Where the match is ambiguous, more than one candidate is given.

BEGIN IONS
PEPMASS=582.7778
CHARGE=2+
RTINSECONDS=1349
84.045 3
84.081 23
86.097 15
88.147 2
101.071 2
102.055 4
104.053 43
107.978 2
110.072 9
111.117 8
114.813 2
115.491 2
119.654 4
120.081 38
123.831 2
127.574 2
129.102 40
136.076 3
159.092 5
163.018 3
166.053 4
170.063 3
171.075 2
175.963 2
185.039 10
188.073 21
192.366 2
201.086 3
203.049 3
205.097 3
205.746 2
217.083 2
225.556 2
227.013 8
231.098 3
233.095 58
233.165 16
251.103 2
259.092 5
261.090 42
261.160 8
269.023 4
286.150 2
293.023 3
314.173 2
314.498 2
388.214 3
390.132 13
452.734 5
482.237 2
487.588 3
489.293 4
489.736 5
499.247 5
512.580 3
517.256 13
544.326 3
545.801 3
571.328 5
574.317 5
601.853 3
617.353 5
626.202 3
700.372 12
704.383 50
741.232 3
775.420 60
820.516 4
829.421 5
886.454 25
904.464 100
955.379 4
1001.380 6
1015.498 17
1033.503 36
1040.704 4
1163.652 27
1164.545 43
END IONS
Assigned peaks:
y1	205.10
y3	489.29
y4	617.35
y5	704.38
y6	775.42
y6²⁺	388.21
y7	904.46
y7²⁺	452.73
y8	1033.50
y8²⁺	517.26
b2	261.09
b3	390.13
y7-H2O	886.45
y8-H2O	1015.50
a2	233.10
p	1164.55
int. EA	201.09
int. EE-CO	231.10
int. EE	259.09
E-H2O immonium	84.05
K-NH3 immonium	84.08
Q immonium	101.07
E immonium	102.06
M immonium	104.05
W immonium	159.09
Putative peptide: MEEASQRKW
Confidence in the match: 0.99
Modified residues: none | Elemental formula: C49H77N15O16S | Calculated monoisotopic mass: 1163.5393 Da | Precursor error: +1.5 ppm | Protein: Cyclin-dependent kinase inhibitor 1B (CDKN1B, P46527) | Protein's organism: Homo sapiens | Measured neutral mass: 1163.541 Da | Order taken from the database: R7-K8

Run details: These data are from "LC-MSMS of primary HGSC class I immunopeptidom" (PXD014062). Derived from Homo sapiens. Survey of the MHC class I immunopeptidome of primary high-grade serous ovarian cancer tumors to find tumor-specific antigens, including those from non-exonic and aberrantly expressed sequences. Each tumor was analysed separately, with some tumors injected twice; there are no treatment or control groups. Sample conditions: material: ovarian tumor tissue; clinical group: high-grade serous ovarian carcinoma; extract: MHC class I immunoprecipitated peptides (W6/32). The peptides went into the measurement without being digested by a protease. Acquired on Q Exactive HF.